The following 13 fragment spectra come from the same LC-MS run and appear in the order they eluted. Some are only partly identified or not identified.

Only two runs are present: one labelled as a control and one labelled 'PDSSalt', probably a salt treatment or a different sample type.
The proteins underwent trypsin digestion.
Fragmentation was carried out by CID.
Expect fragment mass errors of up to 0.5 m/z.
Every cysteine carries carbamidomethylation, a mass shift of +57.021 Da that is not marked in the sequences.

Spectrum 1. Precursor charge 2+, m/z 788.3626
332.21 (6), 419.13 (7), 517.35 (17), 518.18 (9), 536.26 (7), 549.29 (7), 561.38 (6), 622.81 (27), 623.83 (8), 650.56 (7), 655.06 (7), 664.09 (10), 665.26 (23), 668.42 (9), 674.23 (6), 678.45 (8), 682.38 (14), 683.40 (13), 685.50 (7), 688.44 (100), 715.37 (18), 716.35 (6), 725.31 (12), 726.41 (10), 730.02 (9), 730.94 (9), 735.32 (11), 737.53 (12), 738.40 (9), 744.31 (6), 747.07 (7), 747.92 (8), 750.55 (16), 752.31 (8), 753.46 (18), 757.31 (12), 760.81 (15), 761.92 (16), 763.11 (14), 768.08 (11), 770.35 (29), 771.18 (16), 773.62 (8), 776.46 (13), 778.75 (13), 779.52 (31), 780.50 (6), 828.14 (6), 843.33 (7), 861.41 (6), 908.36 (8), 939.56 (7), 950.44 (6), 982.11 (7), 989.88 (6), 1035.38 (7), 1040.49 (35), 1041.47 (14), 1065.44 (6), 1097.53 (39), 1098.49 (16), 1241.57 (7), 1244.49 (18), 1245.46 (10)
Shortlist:
* SIMFGPDICGYSTK - 99%
Elemental formula: C69H106N16O22S2; Theoretical neutral mass: 1574.7109 Da; Precursor error: -0.2 ppm; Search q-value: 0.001; Residues the ladder does not order: S1-I2, P6-I8, C9-Y11, S12-K14
Ion assignments: 332.21 b3 | 536.26 b5 | 549.29 y10^2 | 622.81 y11^2 | 688.44 y12^2 | 715.37 y6 | 716.35 y6+i | 779.52 parent-H2O^2 | 843.33 b8-H2O | 861.41 b8 | 1040.49 y9 | 1041.47 y9+i | 1097.53 y10 | 1098.49 y10+i | 1241.57 b11 | 1244.49 y11 | 1245.46 y11+i

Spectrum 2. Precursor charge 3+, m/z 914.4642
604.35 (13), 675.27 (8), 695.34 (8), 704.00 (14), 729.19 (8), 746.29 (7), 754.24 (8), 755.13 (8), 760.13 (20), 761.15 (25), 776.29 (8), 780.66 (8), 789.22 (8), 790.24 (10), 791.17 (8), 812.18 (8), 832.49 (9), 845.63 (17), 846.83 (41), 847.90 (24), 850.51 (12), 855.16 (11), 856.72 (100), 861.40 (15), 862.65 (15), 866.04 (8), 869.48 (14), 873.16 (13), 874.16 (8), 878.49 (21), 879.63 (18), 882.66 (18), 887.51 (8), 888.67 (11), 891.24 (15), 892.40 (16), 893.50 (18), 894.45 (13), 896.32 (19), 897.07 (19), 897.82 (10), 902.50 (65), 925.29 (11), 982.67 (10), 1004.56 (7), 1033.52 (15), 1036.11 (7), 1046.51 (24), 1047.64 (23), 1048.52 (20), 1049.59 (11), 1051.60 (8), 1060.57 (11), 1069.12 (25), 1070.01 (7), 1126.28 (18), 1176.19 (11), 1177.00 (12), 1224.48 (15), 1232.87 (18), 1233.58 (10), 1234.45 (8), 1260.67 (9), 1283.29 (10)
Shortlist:
* RANASQYGLAAGVFTN[Deamidated]NLDTANTLTR isolated at M+1 - 40%
* RANASQYGLAAGVFTNN[Deamidated]LDTANTLTR isolated at M+1 - 20%
* RAN[Deamidated]ASQYGLAAGVFTNNLDTANTLTR isolated at M+1 - 20%
* RANASQYGLAAGVFTNNLDTANTLTR isolated at M+2 - 10%
* something unlisted - 10%
Either deamidation, or the instrument picked a heavier isotope.
Ion assignments (top candidate): 604.35 y5 | 675.27 y6 | 704.00 b14^2 | 754.24 b15^2 | 776.29 y7 | 812.18 b16^2 | 855.16 y16^2 | 1004.56 y9 | 1033.52 b20^2 | 1069.12 b21^2 | 1126.28 b22^2 | 1233.58 y11 | 1234.45 y11+i

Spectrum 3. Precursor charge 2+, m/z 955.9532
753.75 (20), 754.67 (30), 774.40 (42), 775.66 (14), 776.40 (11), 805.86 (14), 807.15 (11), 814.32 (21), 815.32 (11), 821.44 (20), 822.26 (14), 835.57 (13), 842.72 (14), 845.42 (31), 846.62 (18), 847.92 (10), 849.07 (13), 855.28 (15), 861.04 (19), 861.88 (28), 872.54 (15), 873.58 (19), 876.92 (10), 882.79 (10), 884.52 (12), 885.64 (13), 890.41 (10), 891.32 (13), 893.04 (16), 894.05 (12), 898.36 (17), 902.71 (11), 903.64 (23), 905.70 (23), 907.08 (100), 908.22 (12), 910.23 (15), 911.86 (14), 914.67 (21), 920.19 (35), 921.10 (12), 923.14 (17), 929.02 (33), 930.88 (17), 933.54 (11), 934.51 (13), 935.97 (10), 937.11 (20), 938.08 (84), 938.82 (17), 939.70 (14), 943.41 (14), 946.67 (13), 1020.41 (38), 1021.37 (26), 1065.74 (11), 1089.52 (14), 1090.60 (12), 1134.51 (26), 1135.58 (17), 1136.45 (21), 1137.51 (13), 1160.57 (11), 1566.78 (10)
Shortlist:
* DESSPYAAMLASQDVAVR isolated at M+1 - 45%
* something unlisted - 55%
Ion assignments: 774.40 y7 | 821.44 b8 | 845.42 y8 | 846.62 y8+i | 946.67 parent-H2O^2 | 1089.52 y10 | 1090.60 y10+i | 1136.45 b11 | 1137.51 b11+i | 1160.57 y11

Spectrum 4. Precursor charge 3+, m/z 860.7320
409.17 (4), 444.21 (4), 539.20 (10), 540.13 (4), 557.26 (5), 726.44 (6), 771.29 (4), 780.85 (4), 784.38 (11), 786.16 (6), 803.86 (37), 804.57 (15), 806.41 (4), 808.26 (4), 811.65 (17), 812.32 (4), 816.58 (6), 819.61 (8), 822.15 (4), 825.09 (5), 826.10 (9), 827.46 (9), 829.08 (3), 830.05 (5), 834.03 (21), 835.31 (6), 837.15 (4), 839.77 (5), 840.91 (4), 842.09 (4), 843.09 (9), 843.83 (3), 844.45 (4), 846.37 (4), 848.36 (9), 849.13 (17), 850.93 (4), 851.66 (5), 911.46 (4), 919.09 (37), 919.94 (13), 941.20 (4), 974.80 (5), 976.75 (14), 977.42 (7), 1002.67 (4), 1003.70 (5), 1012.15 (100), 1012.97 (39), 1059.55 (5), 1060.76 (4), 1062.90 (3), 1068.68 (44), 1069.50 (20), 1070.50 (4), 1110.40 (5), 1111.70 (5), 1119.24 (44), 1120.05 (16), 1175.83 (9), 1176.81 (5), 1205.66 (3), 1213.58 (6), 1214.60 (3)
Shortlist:
* DNLTLWTSDISEDAAEEMKDAPK isolated at M+1 - 90%
Elemental formula: C109H171N27O43S; Theoretical neutral mass: 2578.1745 Da; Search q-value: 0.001; Residues the ladder does not order: D1-N2, D9-K23
Ion assignments: 444.21 b4 | 539.20 b5-H2O | 540.13 b5-H2O+i | 557.26 b5 | 784.38 y21^3 | 825.09 y15^2 | 827.46 b7-NH3 | 844.45 b7 | 919.09 y17^2 | 1012.15 y18^2 | 1068.68 y19^2 | 1119.24 y20^2 | 1175.83 y21^2

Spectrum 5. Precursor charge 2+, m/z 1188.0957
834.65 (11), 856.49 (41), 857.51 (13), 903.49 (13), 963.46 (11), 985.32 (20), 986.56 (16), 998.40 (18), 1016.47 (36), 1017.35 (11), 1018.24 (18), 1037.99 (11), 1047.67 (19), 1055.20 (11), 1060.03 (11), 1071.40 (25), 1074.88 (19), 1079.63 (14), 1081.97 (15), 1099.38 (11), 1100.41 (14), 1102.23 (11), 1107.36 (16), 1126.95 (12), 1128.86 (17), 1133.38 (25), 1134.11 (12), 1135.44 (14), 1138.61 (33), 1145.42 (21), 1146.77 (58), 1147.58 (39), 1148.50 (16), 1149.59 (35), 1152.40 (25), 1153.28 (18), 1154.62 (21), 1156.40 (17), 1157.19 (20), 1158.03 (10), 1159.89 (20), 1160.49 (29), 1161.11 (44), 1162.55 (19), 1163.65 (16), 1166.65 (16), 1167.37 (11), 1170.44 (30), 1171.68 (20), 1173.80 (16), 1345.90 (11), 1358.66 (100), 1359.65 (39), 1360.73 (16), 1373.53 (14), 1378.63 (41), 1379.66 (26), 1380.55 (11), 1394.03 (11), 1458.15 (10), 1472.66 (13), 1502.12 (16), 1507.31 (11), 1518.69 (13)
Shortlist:
* IDAWNSDTLPIYEPGLDEVVK isolated at M+1 - 90%
Elemental formula: C108H164N24O36; Theoretical neutral mass: 2373.1740 Da; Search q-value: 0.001; Residues the ladder does not order: I1-T8, P10-Y12, P14-K21
Ion assignments: 856.49 y8 | 857.51 y8+i | 903.49 b8 | 985.32 y9 | 998.40 b9-H2O | 1016.47 b9 | 1017.35 b9+i | 1358.66 y12 | 1359.65 y12+i | 1518.69 b13

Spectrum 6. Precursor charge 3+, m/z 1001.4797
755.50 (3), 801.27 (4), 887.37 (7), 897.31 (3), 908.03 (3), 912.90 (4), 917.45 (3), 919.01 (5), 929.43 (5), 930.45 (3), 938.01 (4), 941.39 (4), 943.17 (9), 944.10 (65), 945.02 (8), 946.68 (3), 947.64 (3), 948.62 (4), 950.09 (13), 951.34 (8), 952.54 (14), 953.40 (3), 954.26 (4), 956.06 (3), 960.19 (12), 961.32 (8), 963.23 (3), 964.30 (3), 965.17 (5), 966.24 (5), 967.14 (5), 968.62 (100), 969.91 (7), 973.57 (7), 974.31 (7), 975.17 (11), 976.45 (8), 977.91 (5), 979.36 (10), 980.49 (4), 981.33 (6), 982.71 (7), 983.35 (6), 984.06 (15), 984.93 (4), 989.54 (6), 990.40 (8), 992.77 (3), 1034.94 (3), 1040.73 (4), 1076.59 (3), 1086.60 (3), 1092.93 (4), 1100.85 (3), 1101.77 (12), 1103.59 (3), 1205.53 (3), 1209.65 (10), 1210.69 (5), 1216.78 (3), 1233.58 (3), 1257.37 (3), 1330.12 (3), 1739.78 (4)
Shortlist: no confident match

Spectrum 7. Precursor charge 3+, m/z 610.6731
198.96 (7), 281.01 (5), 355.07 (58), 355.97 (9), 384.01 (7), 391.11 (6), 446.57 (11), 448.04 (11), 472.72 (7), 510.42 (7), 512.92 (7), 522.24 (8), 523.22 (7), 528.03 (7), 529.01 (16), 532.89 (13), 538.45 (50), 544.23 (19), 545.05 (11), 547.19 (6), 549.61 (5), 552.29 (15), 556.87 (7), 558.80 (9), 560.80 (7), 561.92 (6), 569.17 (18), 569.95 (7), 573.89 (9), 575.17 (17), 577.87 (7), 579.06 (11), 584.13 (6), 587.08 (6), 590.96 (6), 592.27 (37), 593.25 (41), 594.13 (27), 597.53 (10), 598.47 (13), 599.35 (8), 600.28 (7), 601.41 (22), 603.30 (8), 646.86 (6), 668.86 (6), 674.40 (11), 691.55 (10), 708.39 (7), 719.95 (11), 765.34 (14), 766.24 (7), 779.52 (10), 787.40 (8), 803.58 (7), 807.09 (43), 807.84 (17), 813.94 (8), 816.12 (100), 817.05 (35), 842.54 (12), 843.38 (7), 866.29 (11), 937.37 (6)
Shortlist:
* VVPADVVVLATGFLGDEK isolated at M+1 - 99%
Elemental formula: C84H137N19O26; Theoretical neutral mass: 1827.9982 Da; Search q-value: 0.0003; Residues the ladder does not order: P3-D5, F13-L14, D16-K18
Ion assignments: 198.96 b2 | 355.07 y6^2 | 391.11 y3 | 446.57 b9^2 | 448.04 y4 | 532.89 b11^2 | 544.23 y5-NH3 | 552.29 b12-H2O^2 | 575.17 y11^2 | 674.40 y13^2 | 691.55 b14^2 | 708.39 y6 | 719.95 b15^2 | 765.34 y7 | 766.24 y7+i | 779.52 b8 | 816.12 y16^2 | 866.29 y8 | 937.37 y9

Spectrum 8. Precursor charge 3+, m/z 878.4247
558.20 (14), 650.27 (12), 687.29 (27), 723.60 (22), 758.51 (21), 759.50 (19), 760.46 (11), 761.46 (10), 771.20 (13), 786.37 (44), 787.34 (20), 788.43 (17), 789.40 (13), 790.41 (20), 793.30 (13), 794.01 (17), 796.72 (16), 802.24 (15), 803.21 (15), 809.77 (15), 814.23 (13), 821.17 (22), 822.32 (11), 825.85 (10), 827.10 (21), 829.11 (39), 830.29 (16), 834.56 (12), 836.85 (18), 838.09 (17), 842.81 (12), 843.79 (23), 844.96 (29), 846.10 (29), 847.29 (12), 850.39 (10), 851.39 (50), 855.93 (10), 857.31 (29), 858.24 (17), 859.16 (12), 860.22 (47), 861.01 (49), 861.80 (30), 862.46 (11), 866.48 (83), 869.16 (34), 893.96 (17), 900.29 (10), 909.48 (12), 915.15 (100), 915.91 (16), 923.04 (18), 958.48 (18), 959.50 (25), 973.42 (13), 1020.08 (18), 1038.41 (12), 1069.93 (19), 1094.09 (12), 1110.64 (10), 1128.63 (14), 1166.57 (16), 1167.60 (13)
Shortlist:
* YACVTYADLFQLASATAVEEAGGPK isolated at M+1 - 90%
Elemental formula: C117H178N28O39S; Theoretical neutral mass: 2631.2527 Da; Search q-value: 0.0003; Residues the ladder does not order: Y1-V4, T5-D8, L9-L12, A13-A15, E20-G22, G23-K25
Ion assignments: 558.20 y6 | 687.29 y7 | 723.60 b12^2 | 786.37 y8 | 787.34 y8+i | 829.11 b15-H2O^2 or b7 | 844.96 y17^2 | 857.31 y9 | 858.24 y9+i | 915.15 b17-H2O^2 | 958.48 y10 | 973.42 b18^2 | 1069.93 y21^2 | 1166.57 b22^2

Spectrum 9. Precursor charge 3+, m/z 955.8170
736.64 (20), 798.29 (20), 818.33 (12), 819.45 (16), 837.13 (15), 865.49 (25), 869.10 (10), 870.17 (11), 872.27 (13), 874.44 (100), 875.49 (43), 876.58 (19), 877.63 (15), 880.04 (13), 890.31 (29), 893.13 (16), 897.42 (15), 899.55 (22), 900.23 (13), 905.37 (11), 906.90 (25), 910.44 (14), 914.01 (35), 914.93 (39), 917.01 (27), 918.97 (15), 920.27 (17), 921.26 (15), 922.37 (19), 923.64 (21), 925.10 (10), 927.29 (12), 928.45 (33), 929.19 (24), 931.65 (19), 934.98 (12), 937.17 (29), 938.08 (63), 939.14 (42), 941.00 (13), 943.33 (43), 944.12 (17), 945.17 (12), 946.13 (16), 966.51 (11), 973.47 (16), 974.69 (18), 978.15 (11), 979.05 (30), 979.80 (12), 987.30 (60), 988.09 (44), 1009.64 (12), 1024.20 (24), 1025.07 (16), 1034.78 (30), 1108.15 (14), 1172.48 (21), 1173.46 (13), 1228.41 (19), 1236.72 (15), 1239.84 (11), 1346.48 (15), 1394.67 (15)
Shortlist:
* YCPNALVNM[Oxidation]ISNPVNSTVPIAAEVFK isolated at M+1 - 60%
* something unlisted - 40%
Ion assignments: 736.64 y14^2 | 818.33 b7 | 837.13 y16^2 | 874.44 y8 | 875.49 y8+i | 973.47 y9 | 987.30 b18-H2O^2 | 1024.20 y19^2 | 1236.72 b23^2

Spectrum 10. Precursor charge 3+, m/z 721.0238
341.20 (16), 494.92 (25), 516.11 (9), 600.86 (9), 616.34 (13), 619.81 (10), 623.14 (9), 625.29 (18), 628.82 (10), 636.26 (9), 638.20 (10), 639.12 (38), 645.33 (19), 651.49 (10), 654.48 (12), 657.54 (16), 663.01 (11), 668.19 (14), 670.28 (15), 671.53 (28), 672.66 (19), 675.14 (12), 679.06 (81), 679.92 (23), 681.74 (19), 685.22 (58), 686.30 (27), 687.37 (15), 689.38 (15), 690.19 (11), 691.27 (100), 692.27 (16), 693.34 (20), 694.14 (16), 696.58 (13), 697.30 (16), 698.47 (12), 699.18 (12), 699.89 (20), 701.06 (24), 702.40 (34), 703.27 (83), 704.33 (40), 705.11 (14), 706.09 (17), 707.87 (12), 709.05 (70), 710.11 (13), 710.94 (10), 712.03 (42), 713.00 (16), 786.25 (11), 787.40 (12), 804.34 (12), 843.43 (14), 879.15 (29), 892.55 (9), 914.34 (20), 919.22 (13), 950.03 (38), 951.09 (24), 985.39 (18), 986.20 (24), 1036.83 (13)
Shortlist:
* NLICTLQQASQVAEEAAAATA isolated at M+1 - 60%
* something unlisted - 40%
Ion assignments: 341.20 b3 | 679.06 b12^2 | 804.34 y9 | 843.43 b7 or b15^2 | 879.15 b16^2 | 950.03 b18^2

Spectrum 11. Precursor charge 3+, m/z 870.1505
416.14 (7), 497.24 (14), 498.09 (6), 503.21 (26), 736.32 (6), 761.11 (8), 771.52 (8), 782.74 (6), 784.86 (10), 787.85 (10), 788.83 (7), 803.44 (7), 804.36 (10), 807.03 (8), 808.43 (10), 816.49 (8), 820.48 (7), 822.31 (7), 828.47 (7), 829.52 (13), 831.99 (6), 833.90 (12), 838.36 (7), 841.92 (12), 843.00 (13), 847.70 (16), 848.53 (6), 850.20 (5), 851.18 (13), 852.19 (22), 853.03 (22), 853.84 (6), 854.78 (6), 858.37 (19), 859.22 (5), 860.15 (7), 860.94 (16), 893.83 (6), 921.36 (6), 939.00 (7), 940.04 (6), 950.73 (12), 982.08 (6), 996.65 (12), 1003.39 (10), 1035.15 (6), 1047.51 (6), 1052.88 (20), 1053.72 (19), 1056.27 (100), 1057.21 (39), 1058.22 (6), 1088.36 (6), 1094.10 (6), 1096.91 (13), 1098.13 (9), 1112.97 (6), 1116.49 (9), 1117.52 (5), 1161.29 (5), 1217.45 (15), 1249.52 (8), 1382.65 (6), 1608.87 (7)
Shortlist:
* ALQAIPTIIADNAALDSAELISQLR isolated at M+1 - 90%
Elemental formula: C114H195N31O38; Theoretical neutral mass: 2606.4279 Da; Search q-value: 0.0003; Residues the ladder does not order: A1-I5, P6-I9, A10-A18, E19-L20, Q23-L24
Ion assignments: 416.14 y3 | 497.24 b5 | 498.09 b5+i | 503.21 y4 | 808.43 b8 or y15^2 | 858.37 y7 | 859.22 y7+i | 921.36 b9 | 996.65 b20^2 | 1052.88 b21^2 | 1056.27 y20^2 | 1096.91 b22^2 | 1217.45 b24^2

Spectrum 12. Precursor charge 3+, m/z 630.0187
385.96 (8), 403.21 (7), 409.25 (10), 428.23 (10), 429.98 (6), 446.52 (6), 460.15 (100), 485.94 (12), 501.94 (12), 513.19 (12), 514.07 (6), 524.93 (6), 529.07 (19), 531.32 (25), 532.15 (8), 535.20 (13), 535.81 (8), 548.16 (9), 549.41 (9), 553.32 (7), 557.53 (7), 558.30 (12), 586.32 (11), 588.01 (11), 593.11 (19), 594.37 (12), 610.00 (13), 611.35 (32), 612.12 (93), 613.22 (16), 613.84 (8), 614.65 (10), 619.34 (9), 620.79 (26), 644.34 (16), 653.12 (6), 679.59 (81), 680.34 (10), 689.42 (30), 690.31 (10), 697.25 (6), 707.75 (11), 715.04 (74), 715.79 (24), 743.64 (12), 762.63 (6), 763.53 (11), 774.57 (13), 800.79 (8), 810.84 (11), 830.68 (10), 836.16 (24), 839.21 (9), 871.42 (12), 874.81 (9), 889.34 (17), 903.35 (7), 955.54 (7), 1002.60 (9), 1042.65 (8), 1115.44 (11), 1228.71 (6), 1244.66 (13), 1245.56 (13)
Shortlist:
* VLEYLAAELLELAGNAAK - 45%
* VLEYLAAEILELAGNAAK - 45%
Mass alone cannot separate the I and L versions.
Ion assignments (top candidate): 403.21 y4 | 460.15 y5 | 501.94 b9^2 | 513.19 y6-H2O | 531.32 y6 | 532.15 y6+i | 549.41 b10-H2O^2 | 558.30 b10^2 | 613.84 b11-H2O^2 | 644.34 y7 | 679.59 b12^2 | 689.42 b6 | 690.31 b6+i | 715.04 b13^2 | 743.64 b14^2 | 800.79 b15^2 | 836.16 b16^2 | 871.42 b17^2 or b8-H2O | 889.34 b8 | 1002.60 b9 | 1115.44 b10 | 1244.66 b11

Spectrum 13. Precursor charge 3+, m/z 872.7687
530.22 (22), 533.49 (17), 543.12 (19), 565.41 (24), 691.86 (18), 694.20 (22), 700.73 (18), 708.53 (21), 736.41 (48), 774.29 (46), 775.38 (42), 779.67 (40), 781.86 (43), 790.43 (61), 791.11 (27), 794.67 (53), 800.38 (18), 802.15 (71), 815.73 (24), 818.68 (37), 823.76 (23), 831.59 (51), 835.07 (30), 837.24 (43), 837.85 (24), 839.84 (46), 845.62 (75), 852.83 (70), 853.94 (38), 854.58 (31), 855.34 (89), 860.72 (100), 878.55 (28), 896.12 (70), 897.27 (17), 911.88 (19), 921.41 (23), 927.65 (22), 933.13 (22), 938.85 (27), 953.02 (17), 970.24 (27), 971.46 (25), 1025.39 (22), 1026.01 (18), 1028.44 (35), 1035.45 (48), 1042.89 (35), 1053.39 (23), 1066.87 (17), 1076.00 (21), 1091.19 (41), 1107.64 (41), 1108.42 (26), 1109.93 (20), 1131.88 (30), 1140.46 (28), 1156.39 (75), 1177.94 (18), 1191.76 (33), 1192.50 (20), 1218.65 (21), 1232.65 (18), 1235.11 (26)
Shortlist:
* FSSLIQVPWEGATTMAALFEMASK isolated at M+1 - 60%
* something unlisted - 40%
Ion assignments: 565.41 y5 | 779.67 y15^2 | 860.72 b16^2 | 896.12 b17^2 | 921.41 y17^2 | 1091.19 y20^2 | 1156.39 b21^2 | 1191.76 b22^2 | 1235.11 b23^2 or y23^2